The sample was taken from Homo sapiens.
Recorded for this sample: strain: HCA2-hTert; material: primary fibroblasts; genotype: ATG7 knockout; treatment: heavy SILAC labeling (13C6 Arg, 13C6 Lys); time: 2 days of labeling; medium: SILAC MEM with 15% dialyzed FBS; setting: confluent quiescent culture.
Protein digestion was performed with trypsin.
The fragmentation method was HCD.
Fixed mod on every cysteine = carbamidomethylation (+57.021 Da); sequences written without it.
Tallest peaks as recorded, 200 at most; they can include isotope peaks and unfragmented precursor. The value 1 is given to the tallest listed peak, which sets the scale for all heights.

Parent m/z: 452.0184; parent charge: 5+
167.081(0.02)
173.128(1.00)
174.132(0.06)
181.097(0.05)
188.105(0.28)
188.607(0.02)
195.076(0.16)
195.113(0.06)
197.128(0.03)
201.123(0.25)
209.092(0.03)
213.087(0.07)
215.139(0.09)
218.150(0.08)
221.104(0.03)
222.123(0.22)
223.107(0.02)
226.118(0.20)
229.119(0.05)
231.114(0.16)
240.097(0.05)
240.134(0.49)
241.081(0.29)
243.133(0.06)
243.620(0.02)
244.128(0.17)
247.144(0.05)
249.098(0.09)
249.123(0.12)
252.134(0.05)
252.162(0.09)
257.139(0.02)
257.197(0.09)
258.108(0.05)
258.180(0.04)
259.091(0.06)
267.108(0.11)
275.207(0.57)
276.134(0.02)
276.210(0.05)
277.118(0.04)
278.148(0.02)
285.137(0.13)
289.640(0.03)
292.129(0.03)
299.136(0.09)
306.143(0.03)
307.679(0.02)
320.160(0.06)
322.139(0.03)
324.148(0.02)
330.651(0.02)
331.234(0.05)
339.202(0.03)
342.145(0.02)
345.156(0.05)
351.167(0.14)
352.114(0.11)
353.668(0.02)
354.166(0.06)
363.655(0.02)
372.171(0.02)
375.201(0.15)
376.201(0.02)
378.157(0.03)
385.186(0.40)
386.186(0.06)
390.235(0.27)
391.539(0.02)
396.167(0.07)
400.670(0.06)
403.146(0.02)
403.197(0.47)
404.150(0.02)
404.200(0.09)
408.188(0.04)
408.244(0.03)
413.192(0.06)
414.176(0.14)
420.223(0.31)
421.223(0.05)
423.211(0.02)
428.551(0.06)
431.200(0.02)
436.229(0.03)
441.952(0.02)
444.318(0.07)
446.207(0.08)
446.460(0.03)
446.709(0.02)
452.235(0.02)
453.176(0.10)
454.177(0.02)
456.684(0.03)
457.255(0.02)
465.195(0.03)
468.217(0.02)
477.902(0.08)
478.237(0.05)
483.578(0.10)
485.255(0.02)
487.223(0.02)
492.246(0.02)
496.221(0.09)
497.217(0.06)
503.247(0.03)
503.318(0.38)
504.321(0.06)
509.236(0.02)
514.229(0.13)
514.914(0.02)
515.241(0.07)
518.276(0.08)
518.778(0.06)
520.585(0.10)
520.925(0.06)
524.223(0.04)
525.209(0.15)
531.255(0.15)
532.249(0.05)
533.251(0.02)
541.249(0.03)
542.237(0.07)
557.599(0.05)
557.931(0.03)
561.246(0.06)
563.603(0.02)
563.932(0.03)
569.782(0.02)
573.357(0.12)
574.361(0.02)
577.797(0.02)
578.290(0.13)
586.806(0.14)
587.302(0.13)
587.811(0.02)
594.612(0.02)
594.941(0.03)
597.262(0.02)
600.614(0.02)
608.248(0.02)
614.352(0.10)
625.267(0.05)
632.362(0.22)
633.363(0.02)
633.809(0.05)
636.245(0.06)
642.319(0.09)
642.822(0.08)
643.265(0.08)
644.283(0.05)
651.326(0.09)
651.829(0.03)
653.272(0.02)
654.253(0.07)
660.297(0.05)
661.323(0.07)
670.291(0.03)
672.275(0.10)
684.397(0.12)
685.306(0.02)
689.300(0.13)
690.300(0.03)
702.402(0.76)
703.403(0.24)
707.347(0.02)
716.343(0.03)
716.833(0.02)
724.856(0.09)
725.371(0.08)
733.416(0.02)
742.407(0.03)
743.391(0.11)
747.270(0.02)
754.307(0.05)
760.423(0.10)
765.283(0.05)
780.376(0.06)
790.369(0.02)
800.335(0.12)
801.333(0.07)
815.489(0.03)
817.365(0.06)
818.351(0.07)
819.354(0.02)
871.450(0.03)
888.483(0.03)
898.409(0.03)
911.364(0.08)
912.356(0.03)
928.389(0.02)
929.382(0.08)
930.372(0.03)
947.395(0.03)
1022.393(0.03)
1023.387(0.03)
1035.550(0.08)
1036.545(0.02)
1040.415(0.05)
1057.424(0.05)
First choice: EKYQEEFEHFQQELDKK via the M+1 peak
Match confidence: 0.90
Other candidates: n/a
Formula: C101H147N25O34
Calculated mass: 2254.0542 Da
Organism: Homo sapiens
Residues whose order the peaks leave open: E1-E6
Fragment assignments: 275.207 [y2], 390.235 [y3], 503.318 [y4], 252.162 [y4²⁺], 632.362 [y5], 760.423 [y6], 888.483 [y7], 1035.550 [y8], 518.276 [y8²⁺], 586.806 [y9²⁺], 391.539 [y9³⁺], 651.326 [y10²⁺], 724.856 [y11²⁺], 483.578 [y11³⁺], 542.237 [b8²⁺], 257.197 [y2-H2O], 258.180 [y2-NH3], 614.352 [y5-H2O], 307.679 [y5-H2O²⁺], 742.407 [y6-H2O], 743.391 [y6-NH3], 871.450 [y7-NH3], 436.229 [y7-NH3²⁺], 577.797 [y9-H2O²⁺], 578.290 [y9-NH3²⁺], 642.319 [y10-H2O²⁺], 716.343 [y11-NH3²⁺], 780.376 [y12-H2O²⁺], 240.134 [b2-H2O], 403.197 [b3-H2O], 531.255 [b4-H2O], 660.297 [b5-H2O], 330.651 [b5-H2O²⁺], 396.167 [int(FEH-H2O)], 413.192 [int(HFQ)], 414.176 [int(FEH)], 420.223 [int(KYQ)], 541.249 [int(HFQQ)], 561.246 [int(FEHF)], 276.210 [y2 13C], 404.200 [b3-H2O 13C], 421.223 [int(KYQ) 13C], 504.321 [y4 13C], 518.778 [y8²⁺ 13C], 633.363 [y5 13C], 642.822 [y10-H2O²⁺ 13C], 651.829 [y10²⁺ 13C], 1036.545 [y8 13C]